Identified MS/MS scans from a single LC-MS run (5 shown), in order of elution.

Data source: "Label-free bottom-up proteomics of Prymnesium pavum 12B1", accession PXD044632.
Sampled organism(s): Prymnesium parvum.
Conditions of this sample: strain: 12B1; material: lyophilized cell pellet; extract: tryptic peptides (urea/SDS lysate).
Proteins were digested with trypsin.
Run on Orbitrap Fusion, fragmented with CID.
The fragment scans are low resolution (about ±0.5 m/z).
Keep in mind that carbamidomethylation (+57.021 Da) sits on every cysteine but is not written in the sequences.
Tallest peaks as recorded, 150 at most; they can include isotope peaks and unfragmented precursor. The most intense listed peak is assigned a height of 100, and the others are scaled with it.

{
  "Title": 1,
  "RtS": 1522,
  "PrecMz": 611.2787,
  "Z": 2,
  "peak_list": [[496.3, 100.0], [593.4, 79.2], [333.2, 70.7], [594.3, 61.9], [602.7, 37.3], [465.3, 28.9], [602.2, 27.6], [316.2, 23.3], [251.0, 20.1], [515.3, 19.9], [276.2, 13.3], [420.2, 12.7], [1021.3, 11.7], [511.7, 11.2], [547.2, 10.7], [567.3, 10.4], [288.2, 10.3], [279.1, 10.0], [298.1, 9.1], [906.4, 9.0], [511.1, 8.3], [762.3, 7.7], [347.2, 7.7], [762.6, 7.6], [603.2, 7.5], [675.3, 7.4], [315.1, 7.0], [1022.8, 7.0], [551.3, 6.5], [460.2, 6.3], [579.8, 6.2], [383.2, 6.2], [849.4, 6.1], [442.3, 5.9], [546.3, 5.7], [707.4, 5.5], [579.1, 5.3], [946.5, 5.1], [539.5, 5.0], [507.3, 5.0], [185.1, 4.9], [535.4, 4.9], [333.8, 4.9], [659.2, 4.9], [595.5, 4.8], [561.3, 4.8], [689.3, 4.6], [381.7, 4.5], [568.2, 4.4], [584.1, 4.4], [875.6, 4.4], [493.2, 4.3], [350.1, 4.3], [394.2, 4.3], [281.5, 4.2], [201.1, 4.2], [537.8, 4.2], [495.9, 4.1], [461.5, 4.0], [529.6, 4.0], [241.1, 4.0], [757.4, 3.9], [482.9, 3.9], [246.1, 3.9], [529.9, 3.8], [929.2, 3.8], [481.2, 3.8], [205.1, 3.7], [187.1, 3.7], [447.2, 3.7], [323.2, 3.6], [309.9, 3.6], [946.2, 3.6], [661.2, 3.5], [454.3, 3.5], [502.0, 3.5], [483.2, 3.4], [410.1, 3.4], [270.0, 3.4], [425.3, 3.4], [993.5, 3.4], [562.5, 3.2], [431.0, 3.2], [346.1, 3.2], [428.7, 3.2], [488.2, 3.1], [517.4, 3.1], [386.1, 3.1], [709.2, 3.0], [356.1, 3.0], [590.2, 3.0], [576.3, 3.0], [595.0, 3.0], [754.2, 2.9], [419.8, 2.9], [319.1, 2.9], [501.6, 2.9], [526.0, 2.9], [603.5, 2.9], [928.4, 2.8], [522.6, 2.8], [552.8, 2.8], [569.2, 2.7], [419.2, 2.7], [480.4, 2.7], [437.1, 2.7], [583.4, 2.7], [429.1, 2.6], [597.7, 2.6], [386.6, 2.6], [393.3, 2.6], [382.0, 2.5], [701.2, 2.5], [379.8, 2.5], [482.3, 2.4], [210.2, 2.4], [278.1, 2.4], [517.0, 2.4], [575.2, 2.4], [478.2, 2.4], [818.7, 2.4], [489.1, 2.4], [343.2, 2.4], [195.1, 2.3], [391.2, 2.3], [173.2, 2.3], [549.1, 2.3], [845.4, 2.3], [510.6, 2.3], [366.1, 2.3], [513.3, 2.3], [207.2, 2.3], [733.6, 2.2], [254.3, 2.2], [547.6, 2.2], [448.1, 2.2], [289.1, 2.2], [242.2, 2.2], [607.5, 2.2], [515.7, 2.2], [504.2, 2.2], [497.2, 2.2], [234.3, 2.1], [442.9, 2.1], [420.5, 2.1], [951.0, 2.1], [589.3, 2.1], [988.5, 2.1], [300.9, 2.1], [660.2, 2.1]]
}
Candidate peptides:
  SLDGSSCPAATR 99%
Mods: only the fixed ones; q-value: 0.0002; Observed mass: 1220.543 Da
Peak assignments:
- y2+, 276.2
- a3+, 288.2
- b3-H2O+, 298.1
- b3+, 316.2
- y3+, 347.2
- b5+, 460.2
- y10++, 511.1
- y5+, 515.3
- b6+, 547.2
- p-H2O++, 602.7
- b7-H2O+, 689.3
- b7+, 707.4
- y8+, 849.4
- y9+, 906.4
- b10-H2O+, 928.4
- b10+, 946.5
- y10+, 1021.3

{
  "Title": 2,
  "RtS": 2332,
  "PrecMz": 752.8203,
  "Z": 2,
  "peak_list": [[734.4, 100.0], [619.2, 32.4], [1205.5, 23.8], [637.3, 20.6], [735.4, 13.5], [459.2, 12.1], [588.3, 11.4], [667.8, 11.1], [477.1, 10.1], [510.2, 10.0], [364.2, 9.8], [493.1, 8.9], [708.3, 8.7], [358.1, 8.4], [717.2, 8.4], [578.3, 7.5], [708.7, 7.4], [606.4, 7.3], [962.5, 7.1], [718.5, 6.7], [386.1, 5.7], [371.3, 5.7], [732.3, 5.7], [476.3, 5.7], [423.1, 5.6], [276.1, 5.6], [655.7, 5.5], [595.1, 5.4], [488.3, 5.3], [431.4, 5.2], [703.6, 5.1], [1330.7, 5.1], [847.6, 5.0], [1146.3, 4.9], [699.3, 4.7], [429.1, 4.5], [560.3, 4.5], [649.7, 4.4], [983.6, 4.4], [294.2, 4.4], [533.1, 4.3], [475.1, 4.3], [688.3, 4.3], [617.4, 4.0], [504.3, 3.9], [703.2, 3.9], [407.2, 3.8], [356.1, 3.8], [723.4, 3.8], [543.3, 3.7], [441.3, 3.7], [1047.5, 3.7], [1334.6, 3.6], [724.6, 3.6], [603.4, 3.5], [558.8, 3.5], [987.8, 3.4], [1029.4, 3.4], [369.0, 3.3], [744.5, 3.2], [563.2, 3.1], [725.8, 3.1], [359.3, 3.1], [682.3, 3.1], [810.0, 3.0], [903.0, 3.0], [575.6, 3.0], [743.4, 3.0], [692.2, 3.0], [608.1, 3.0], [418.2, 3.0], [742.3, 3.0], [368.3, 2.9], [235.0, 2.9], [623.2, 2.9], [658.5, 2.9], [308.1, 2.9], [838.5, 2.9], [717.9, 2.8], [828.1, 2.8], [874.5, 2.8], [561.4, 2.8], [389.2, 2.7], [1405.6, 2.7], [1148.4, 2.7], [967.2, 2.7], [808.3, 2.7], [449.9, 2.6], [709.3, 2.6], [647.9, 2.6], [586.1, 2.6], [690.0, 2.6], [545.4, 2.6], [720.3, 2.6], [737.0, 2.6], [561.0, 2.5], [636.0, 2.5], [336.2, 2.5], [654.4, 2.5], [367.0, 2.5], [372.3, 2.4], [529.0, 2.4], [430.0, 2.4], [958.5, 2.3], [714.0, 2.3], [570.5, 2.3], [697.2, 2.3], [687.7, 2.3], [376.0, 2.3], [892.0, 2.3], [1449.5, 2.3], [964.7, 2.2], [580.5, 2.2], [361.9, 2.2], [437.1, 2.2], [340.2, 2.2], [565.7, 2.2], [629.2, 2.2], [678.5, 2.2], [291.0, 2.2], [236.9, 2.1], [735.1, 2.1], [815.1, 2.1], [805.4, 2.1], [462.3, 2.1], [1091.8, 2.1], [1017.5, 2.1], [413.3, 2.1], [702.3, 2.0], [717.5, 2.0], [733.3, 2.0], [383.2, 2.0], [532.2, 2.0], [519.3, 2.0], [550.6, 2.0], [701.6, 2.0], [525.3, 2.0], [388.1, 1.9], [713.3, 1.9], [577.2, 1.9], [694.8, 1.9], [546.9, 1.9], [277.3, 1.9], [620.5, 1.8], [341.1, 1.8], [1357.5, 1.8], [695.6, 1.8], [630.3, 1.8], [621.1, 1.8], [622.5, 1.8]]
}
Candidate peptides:
  VAEGGEDDDEEALR 90%
Mods: none; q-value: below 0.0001; Observed mass: 1503.626 Da
Peak assignments:
- y4+, 488.3
- b6-H2O+, 525.3
- b6+, 543.3
- y5+, 617.4
- y12++, 667.8
- y6+, 732.3
- y6+ 13C, 733.3
- b10+, 1017.5
- b11+, 1146.3
- y10+, 1148.4
- y11+, 1205.5
- b13+, 1330.7
- y12+, 1334.6
- y13+, 1405.6

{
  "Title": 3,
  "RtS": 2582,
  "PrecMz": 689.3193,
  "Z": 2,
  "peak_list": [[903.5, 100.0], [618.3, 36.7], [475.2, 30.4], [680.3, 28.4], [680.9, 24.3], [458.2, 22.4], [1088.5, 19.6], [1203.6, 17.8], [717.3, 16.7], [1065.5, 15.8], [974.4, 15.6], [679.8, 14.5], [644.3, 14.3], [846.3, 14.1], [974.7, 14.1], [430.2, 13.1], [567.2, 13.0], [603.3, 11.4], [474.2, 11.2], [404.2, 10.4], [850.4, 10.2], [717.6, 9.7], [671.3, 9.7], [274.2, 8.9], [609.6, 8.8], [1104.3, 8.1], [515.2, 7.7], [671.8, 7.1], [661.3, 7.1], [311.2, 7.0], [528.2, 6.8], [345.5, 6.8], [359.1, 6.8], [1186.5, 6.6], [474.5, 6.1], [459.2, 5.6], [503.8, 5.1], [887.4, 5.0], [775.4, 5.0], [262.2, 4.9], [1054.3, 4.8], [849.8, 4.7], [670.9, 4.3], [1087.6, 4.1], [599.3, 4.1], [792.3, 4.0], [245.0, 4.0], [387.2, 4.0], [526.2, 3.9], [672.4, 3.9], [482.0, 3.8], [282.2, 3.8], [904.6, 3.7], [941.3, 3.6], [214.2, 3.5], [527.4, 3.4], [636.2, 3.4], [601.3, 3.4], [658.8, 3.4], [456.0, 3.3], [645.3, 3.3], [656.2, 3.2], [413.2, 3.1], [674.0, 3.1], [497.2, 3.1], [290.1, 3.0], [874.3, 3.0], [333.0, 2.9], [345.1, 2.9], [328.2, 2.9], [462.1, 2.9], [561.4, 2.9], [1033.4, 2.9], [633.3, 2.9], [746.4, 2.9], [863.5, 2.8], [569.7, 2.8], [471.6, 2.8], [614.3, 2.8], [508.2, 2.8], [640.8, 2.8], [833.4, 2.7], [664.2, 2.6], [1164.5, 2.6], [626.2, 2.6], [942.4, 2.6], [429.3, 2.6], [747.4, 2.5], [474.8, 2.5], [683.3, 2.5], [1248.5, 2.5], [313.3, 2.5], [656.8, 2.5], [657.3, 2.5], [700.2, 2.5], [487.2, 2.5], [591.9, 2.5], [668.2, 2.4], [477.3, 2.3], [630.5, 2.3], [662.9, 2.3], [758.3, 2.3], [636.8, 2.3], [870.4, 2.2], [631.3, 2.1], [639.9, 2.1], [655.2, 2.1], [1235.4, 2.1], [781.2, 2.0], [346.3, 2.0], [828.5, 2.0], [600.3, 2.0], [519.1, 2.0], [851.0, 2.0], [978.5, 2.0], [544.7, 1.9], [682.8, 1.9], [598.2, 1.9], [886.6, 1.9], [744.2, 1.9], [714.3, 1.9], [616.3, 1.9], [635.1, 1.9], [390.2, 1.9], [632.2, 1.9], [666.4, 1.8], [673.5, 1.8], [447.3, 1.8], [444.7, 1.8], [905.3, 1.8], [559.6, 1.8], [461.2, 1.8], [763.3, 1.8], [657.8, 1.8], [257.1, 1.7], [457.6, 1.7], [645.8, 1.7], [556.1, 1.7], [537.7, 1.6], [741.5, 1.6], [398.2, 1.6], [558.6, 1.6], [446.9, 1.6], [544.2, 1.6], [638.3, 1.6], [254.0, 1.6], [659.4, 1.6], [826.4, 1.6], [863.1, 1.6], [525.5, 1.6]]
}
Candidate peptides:
  AAFNAGENEEAVR 99%
Mods: none; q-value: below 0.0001; Observed mass: 1376.624 Da
Peak assignments:
- a3+, 262.2
- y2+, 274.2
- b3+, 290.1
- y3-NH3+, 328.2
- b4-NH3+, 387.2
- b4+, 404.2
- b5-NH3+, 458.2
- b5-NH3+ 13C, 459.2
- y4+, 474.2
- b5+, 475.2
- b6-NH3+, 515.2
- y5+, 603.3
- y11++, 618.3
- b7-NH3+, 644.3
- b7-NH3+ 13C, 645.3
- b7+, 661.3
- p-H2O++, 680.3
- y6+, 717.3
- b8-NH3+, 758.3
- b8+, 775.4
- y7+, 846.3
- b9-NH3+, 887.4
- y8+, 903.5
- y8+ 13C, 904.6
- y9+, 974.4
- b10+, 1033.4
- y10+, 1088.5
- b11+, 1104.3
- b12-NH3+, 1186.5
- b12+, 1203.6

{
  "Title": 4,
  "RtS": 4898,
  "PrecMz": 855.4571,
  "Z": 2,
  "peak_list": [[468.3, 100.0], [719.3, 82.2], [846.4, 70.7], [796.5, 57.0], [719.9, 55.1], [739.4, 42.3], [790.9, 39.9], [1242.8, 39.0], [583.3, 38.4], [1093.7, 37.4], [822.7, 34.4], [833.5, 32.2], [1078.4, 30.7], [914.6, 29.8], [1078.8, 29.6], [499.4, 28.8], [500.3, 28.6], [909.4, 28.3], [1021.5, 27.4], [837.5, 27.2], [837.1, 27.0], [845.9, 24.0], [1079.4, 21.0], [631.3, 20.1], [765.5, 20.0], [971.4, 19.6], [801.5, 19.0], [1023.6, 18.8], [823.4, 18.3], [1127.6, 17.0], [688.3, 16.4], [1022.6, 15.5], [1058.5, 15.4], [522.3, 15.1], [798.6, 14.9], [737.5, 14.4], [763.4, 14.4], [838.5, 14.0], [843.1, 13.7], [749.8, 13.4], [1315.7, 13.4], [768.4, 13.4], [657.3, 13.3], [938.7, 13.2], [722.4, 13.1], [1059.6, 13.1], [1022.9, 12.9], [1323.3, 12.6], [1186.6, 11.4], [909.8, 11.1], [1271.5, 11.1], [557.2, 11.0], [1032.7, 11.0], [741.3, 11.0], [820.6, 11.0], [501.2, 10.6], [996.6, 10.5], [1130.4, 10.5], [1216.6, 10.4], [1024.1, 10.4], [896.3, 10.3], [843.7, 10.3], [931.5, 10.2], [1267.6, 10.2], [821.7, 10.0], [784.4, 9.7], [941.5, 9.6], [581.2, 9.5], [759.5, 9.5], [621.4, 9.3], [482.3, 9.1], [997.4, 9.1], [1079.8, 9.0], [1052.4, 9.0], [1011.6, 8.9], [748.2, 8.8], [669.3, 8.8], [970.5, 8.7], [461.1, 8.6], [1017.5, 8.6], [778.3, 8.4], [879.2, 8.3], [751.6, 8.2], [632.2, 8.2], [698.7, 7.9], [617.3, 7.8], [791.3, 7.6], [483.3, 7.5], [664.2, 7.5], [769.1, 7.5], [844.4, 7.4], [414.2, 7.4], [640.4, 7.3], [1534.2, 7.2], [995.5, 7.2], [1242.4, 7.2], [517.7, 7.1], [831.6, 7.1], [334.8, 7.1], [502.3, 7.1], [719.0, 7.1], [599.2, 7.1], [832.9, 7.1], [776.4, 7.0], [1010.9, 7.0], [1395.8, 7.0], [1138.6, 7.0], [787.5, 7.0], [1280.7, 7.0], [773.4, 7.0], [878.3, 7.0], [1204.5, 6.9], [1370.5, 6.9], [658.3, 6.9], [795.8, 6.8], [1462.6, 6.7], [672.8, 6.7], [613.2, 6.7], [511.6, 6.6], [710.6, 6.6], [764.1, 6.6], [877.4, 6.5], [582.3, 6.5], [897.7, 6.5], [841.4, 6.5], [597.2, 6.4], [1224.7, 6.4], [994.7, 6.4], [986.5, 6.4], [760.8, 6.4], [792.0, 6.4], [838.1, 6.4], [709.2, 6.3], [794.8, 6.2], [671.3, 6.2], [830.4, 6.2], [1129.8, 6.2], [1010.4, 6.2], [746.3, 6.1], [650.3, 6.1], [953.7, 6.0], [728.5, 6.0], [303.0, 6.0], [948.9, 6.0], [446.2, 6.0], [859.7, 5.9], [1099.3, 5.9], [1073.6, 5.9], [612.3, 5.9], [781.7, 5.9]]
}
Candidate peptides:
  STNSGAVAIIGGVDPPVR 90%
Mods: none; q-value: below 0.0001; Observed mass: 1708.900 Da
Peak assignments:
- b3+, 303.0
- y4+, 468.3
- y5+, 583.3
- b7-H2O+, 599.2
- b7+, 617.3
- b8-NH3+, 671.3
- b8+, 688.3
- y7-NH3+, 722.4
- y7+, 739.4
- b9-NH3+, 784.4
- y8+, 796.5
- b9+, 801.5
- p-H2O++, 846.4
- y9+, 909.4
- b10+, 914.6
- b11-H2O+, 953.7
- b11+, 971.4
- b12-NH3+, 1011.6
- y11+, 1093.7
- b13+, 1127.6
- b14-H2O+, 1224.7
- b14+, 1242.8

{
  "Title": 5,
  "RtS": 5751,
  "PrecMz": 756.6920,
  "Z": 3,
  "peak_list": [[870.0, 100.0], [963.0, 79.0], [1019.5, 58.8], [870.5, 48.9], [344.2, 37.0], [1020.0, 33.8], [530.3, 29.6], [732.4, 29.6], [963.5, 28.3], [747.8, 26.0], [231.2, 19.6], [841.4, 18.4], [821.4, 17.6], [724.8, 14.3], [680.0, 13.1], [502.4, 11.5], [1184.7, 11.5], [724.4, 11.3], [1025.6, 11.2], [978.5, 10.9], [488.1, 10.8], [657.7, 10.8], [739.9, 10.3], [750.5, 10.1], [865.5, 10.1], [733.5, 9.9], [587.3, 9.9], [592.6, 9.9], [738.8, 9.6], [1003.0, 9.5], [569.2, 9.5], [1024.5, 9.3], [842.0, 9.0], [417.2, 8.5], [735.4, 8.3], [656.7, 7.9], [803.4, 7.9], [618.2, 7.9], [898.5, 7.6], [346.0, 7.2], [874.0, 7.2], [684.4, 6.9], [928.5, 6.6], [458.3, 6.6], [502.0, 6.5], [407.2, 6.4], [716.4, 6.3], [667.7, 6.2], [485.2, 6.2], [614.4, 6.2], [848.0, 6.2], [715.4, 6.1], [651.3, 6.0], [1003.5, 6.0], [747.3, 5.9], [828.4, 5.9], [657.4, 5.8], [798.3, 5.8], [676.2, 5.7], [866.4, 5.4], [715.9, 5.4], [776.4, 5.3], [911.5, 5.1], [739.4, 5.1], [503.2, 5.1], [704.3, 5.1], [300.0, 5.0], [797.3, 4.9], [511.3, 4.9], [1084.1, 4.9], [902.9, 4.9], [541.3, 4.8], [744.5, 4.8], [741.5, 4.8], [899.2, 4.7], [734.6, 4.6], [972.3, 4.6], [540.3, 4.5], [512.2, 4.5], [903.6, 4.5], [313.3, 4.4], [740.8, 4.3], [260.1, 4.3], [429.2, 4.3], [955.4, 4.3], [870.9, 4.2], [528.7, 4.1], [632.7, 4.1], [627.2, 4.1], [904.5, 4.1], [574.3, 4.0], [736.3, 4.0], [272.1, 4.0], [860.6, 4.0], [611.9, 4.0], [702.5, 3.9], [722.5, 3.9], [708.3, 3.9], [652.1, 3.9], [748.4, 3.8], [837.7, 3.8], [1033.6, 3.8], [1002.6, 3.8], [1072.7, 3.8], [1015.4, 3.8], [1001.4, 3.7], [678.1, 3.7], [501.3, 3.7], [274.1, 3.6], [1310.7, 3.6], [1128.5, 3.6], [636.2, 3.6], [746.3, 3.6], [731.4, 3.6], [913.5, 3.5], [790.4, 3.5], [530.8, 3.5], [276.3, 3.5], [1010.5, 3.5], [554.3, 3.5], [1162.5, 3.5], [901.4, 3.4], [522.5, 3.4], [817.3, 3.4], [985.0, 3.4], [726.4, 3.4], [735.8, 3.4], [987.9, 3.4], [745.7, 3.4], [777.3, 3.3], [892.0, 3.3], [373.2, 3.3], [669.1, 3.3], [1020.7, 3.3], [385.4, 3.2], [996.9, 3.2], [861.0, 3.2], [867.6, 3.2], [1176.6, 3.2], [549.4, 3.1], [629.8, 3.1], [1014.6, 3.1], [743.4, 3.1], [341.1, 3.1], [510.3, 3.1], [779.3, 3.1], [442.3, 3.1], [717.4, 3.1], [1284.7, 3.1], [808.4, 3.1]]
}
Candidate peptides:
  TELWGYAPDEKLDVEDM[+15.9949]LK 99%
Mods: oxidation on M17; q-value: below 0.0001; Observed mass: 2267.054 Da
Peak assignments:
- b2+, 231.2
- b3+, 344.2
- y3+, 407.2
- b4+, 530.3
- b5-H2O+, 569.2
- b5+, 587.3
- y5+, 651.3
- y17+++, 680.0
- y12++, 724.8
- b6-H2O+ or y6-H2O+, 732.4
- b7+, 821.4
- y14++, 841.4
- y7+, 865.5
- y7+ 13C, 866.4
- y15++, 870.0
- y16++, 963.0
- y8+, 978.5
- y17++, 1019.5
- b9+, 1033.6
- b10+, 1162.5